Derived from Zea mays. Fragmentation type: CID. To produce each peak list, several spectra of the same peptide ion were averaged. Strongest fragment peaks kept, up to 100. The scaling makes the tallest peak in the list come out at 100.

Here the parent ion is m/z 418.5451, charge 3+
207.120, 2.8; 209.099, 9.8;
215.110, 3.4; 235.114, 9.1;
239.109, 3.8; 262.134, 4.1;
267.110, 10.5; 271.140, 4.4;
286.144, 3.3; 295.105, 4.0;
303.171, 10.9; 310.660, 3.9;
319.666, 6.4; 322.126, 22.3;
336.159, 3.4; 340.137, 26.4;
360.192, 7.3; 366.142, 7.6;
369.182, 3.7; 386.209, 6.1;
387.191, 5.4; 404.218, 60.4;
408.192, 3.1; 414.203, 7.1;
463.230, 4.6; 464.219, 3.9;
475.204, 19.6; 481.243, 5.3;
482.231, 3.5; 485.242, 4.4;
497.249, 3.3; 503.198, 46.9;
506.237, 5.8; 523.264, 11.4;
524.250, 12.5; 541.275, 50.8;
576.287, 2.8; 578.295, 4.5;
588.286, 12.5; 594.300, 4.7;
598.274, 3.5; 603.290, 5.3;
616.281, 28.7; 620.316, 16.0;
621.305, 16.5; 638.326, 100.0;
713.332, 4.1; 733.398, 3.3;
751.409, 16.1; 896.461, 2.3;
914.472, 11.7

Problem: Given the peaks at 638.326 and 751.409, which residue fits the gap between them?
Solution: Taking the difference yields 113.083, in agreement with leucine or isoleucine (L/I), residue mass 113.084.

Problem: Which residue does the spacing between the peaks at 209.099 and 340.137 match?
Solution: The step is 131.038; methionine (M) has residue mass 131.040 and matches it.

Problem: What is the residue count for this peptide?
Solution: Residue count: 11.

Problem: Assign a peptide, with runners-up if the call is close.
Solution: HAMYLPHTAGR
Match confidence: secure

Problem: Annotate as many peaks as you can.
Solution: 207.120 internal PH-CO | 209.099 b2 | 215.110 y2-NH3 | 235.114 internal PH | 239.109 internal HT | 262.134 y5-H2O++ | 267.110 internal MY-CO | 271.140 y5++ | 286.144 y3-NH3 | 295.105 internal MY | 303.171 y3 | 310.660 y6-H2O++ | 319.666 y6++ | 322.126 b3-H2O | 336.159 internal PHT | 340.137 b3 | 366.142 internal AMY | 386.209 y4-H2O | 387.191 y4-NH3 | 404.218 y4 | 408.192 internal MYL | 464.219 internal PHTAG | 475.204 a4 | 503.198 b4 | 524.250 y5-NH3 | 541.275 y5 | 588.286 a5 | 598.274 b5-H2O | 616.281 b5 | 620.316 y6-H2O | 621.305 y6-NH3 | 638.326 y6 | 713.332 b6 | 733.398 y7-H2O | 751.409 y7 | 896.461 y8-H2O | 914.472 y8

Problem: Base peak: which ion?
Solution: mz=638.326; ion=y6; description=the last 6 residues (PHTAGR), charge 1+

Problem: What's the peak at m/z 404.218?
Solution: Ion: y4. m/z: 404.218. Corresponds to the last 4 residues (TAGR), charge 1+.